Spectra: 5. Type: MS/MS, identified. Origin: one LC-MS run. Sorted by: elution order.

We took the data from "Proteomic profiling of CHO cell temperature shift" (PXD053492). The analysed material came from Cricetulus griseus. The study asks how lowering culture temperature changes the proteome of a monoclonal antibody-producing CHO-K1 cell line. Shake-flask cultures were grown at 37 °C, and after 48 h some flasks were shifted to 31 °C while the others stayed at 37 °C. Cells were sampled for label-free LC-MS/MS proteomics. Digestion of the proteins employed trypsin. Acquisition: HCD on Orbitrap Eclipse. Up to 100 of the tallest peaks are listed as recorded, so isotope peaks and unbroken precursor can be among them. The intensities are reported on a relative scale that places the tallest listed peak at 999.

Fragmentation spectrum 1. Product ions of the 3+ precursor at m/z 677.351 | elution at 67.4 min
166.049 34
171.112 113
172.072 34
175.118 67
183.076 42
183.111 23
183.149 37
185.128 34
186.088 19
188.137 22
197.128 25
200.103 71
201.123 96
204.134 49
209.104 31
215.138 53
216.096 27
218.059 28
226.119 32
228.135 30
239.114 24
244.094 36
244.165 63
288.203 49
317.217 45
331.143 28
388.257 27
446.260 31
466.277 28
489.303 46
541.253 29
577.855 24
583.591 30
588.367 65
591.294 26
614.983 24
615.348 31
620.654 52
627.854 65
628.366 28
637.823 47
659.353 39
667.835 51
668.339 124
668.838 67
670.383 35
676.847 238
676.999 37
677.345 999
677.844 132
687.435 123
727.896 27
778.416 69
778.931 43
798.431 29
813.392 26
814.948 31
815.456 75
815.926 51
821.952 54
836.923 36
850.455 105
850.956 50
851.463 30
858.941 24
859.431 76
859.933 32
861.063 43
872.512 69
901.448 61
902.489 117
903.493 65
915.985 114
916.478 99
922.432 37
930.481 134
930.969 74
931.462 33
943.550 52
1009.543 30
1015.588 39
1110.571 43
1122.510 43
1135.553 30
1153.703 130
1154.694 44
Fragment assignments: 204.134 -> y2, 317.217 -> y3, 388.257 -> y4, 489.303 -> y5, 588.367 -> y6, 687.435 -> y7, 872.512 -> y9, 943.550 -> y10, 1153.703 -> y12, 821.952 -> y16²⁺, 850.455 -> y17²⁺, 930.481 -> y18²⁺, 620.654 -> y18³⁺, 171.112 -> b2, 331.143 -> b3, 813.392 -> b16-NH3²⁺, 850.956 -> y17²⁺+i, 851.463 -> y17²⁺+2i
Potential peptides:
* GLC[+57.0215]GSC[+57.0215]NKPIAGQVVTALGK	almost certain
Modifications: carbamidomethylation on C3 and carbamidomethylation on C6
Elemental formula: C85H148N26O27S2
Explained intensity: 22%

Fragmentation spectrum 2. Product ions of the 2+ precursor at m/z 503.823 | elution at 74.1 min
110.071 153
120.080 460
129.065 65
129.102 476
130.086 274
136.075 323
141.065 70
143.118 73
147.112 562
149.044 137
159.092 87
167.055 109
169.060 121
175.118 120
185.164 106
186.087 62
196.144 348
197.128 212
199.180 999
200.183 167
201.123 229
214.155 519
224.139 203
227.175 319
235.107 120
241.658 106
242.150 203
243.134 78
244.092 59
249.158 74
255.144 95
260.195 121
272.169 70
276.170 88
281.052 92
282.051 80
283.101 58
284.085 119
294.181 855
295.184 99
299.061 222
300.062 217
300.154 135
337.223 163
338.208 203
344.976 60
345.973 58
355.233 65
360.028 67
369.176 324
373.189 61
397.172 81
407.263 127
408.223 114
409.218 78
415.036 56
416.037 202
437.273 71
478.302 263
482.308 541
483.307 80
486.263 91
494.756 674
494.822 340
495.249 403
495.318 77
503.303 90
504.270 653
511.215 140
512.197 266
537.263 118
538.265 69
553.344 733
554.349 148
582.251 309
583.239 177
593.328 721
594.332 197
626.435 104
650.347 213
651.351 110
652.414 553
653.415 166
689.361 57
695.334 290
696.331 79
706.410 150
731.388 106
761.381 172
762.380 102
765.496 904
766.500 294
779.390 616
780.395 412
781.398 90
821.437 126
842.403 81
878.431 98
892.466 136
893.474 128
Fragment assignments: 175.118 -> y1, 272.169 -> y2, 482.308 -> y4, 241.658 -> y4²⁺, 553.344 -> y5, 652.414 -> y6, 765.496 -> y7, 242.150 -> b2, 355.233 -> b3, 255.144 -> y2-NH3, 224.139 -> b2-H2O, 337.223 -> b3-H2O, 338.208 -> b3-NH3, 437.273 -> b4-NH3, 214.155 -> a2, 494.822 -> parent-H2O²⁺, 483.307 -> y4+i, 554.349 -> y5+i, 653.415 -> y6+i, 766.500 -> y7+i
Potential peptides:
* QILVAPLPR	almost certain
Modifications: none
Elemental formula: C47H83N13O11
Explained intensity: 25%
Probably co-isolated: LIEIENFK/2 at m/z 503.28, with 147.112 -> y1, 227.175 -> b2, 294.181 -> y2, 408.223 -> y3, 537.263 -> y4, 650.347 -> y5, 779.390 -> y6

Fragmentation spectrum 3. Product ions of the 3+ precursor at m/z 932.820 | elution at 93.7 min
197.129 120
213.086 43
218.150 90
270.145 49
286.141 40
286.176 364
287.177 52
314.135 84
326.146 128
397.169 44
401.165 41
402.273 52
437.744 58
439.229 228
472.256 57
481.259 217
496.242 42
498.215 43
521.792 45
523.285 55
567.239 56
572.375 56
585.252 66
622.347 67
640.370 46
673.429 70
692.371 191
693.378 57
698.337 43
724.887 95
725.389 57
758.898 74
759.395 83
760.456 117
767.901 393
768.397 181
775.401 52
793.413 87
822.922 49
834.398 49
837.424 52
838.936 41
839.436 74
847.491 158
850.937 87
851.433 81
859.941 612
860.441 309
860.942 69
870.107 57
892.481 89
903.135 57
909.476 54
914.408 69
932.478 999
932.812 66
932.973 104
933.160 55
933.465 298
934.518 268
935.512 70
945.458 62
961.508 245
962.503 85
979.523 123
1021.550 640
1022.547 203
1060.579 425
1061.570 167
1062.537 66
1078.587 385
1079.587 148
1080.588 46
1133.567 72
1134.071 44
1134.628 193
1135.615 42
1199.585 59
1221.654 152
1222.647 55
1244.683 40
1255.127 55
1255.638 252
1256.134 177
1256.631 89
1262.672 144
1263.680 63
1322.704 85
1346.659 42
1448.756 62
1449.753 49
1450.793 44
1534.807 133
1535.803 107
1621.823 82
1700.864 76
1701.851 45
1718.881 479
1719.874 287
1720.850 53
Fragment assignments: 218.150 -> y2, 402.273 -> y4, 572.375 -> y6, 673.429 -> y7, 760.456 -> y8, 847.491 -> y9, 934.518 -> y10, 1021.550 -> y11, 1134.628 -> y12, 1221.654 -> y13, 1322.704 -> y14, 1534.807 -> y16, 767.901 -> y16²⁺, 1621.823 -> y17, 1718.881 -> y18, 859.941 -> y18²⁺, 909.476 -> y19²⁺, 326.146 -> b3, 439.229 -> b4, 692.371 -> b7, 793.413 -> b8, 892.481 -> b9, 979.523 -> b10, 1078.587 -> b11, 1262.672 -> b13, 758.898 -> y16-H2O²⁺, 759.395 -> y16-NH3²⁺, 1700.864 -> y18-H2O, 850.937 -> y18-H2O²⁺, 775.401 -> b8-H2O, 437.744 -> b9-H2O²⁺, 961.508 -> b10-H2O, 481.259 -> b10-H2O²⁺, 1060.579 -> b11-H2O, 822.922 -> b17-H2O²⁺, 197.129 -> int VP, 213.086 -> int PD, 286.176 -> int VSV, 314.135 -> int PDT, 397.169 -> int PSPD, 401.165 -> int SPDT, 498.215 -> int PSPDT, 585.252 -> int PSPDTS, 287.177 -> int VSV+i, 693.378 -> b7+i, 768.397 -> y16²⁺+i, 851.433 -> y18-H2O²⁺+i, 860.441 -> y18²⁺+i, 860.942 -> y18²⁺+2i, 962.503 -> b10-H2O+i, 1022.547 -> y11+i, 1079.587 -> b11+i, 1080.588 -> b11+2i, 1222.647 -> y13+i, 1263.680 -> b13+i, 1535.803 -> y16+i, 1719.874 -> y18+i
Potential peptides:
* TSHLPGVTVSVPSPDTSLSSSSTGLALAK	almost certain
Modifications: none
Elemental formula: C120H202N32O44
Explained intensity: 69%

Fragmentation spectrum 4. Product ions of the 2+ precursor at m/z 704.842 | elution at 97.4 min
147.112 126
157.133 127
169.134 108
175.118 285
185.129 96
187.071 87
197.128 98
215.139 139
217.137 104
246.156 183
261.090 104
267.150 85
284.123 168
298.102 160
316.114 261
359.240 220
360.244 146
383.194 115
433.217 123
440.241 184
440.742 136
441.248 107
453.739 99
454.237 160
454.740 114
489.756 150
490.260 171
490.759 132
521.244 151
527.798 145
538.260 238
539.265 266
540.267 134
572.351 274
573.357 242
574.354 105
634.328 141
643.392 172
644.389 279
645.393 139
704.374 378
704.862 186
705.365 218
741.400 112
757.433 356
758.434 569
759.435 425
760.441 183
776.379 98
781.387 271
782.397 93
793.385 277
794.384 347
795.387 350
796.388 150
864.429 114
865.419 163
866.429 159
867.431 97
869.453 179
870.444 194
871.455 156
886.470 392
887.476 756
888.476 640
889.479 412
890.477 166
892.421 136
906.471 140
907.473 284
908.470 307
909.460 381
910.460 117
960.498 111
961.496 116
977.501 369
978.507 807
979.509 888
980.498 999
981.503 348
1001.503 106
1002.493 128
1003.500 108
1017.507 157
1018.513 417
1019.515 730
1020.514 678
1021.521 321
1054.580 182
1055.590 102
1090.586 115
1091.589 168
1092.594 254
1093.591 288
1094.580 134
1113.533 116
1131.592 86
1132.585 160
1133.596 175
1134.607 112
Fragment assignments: 147.112 -> y1, 521.244 -> y4, 634.328 -> y5, 781.387 -> y6, 909.460 -> y7, 980.498 -> y8, 1093.591 -> y9, 187.071 -> b2, 316.114 -> b3, 892.421 -> y7-NH3, 298.102 -> b3-H2O, 870.444 -> b8-H2O, 782.397 -> y6+i, 871.455 -> b8-H2O+i, 910.460 -> y7+i, 981.503 -> y8+i
Potential peptides:
* EGEIAQFLC[+57.0215]DVK	almost certain
Modifications: carbamidomethylation on C9
Elemental formula: C61H97N15O21S
Explained intensity: 17%

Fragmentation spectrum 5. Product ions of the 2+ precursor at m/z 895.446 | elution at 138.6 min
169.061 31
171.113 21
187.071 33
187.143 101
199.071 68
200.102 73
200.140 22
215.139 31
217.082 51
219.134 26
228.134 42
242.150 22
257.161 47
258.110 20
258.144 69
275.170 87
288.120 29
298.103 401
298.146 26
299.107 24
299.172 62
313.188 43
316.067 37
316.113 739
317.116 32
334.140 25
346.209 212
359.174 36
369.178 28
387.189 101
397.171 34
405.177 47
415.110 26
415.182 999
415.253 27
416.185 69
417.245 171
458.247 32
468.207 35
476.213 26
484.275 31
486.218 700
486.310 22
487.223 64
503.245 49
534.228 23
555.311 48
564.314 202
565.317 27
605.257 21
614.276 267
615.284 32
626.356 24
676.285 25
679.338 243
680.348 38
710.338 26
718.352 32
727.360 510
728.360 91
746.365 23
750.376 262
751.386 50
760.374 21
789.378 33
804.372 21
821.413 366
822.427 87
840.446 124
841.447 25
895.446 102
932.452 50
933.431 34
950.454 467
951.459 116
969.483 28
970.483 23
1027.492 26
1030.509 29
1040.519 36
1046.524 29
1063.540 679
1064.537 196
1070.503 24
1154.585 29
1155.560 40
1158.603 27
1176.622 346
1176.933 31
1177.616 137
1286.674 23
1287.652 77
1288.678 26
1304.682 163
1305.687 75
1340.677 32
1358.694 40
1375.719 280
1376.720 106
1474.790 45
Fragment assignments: 275.170 -> y2, 346.209 -> y3, 417.245 -> y4, 564.314 -> y5, 679.338 -> y6, 750.376 -> y7, 821.413 -> y8, 950.454 -> y9, 1063.540 -> y10, 1176.622 -> y11, 1304.682 -> y12, 1375.719 -> y13, 1474.790 -> y14, 187.071 -> b2, 316.113 -> b3, 415.182 -> b4, 486.218 -> b5, 614.276 -> b6, 727.360 -> b7, 840.446 -> b8, 969.483 -> b9, 1040.519 -> b10, 257.161 -> y2-H2O, 258.144 -> y2-NH3, 932.452 -> y9-H2O, 933.431 -> y9-NH3, 1158.603 -> y11-H2O, 1286.674 -> y12-H2O, 1287.652 -> y12-NH3, 1358.694 -> y13-NH3, 169.061 -> b2-H2O, 298.103 -> b3-H2O, 397.171 -> b4-H2O, 468.207 -> b5-H2O, 710.338 -> b7-NH3, 822.427 -> b8-H2O, 288.120 -> a3, 387.189 -> a4, 895.446 -> parent²⁺, 171.113 -> int VA, 199.071 -> int SE-H2O, 200.102 -> int AQ, 217.082 -> int SE, 242.150 -> int QL, 258.110 -> int AAD, 299.172 -> int VAQ, 313.188 -> int AQL, 334.140 -> int ADF, 405.177 -> int AADF, 484.275 -> int QLLE, 299.107 -> b3-H2O+i, 317.116 -> b3+i, 416.185 -> b4+i, 487.223 -> b5+i, 565.317 -> y5+i, 615.284 -> b6+i, 728.360 -> b7+i, 841.447 -> b8+i, 951.459 -> y9+i, 970.483 -> b9+i, 1064.537 -> y10+i, 1177.616 -> y11+i, 1305.687 -> y12+i, 1376.720 -> y13+i
Potential peptides:
* [+42.0106]-GSEVAQLLEAADFAAQK	almost certain
Modifications: acetylation on the N-terminus
Elemental formula: C78H124N20O28
Explained intensity: 89%